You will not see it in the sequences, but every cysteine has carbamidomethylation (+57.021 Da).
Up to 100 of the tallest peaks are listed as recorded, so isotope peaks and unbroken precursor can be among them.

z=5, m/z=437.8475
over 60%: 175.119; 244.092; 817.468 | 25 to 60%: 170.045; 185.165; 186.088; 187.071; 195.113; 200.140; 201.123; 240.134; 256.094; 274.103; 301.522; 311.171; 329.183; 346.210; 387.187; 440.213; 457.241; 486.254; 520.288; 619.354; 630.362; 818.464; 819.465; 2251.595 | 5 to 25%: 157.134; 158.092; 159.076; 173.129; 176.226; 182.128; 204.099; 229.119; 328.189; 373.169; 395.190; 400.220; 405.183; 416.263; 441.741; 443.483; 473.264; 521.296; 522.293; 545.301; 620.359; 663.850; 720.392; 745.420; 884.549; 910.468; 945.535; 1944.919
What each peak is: 175.119 (y(1) +R); 520.288 (y(4) +TML); 619.354 (y(5) +V); 817.468 (y(7) +PT); 630.362 (y(11)²⁺); 200.140 (b(2) +KA); 329.183 (b(3) +E); 457.241 (b(4) +Q); 158.092 (y(1)-NH3); 182.128 (b(2)-H2O); 311.171 (b(3)-H2O); 440.213 (b(4)-NH3); 244.092 (int. GAD); 521.296 (y(4) 13C); 620.359 (y(5) 13C); 818.464 (y(7) 13C); 819.465 (y(7) 13C2)
Peptide: KAEQLGADLGEKKPTVTMLR 0.90
Calculated mass: 2184.1936 Da
Mass error: +3.4 ppm
Share of listed intensity explained: 41%
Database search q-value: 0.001
Observed mass: 2184.201 Da
Residues the ladder does not order: K1-A2, L5-L9, G10-K13, P14-T15, T17-L19

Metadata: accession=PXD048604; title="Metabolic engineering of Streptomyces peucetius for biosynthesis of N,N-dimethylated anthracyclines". Material from Streptomyces peucetius subsp. caesius was analysed. Enzyme used for proteolysis: trypsin. Acquisition details: instrument Q Exactive HF, fragmentation HCD.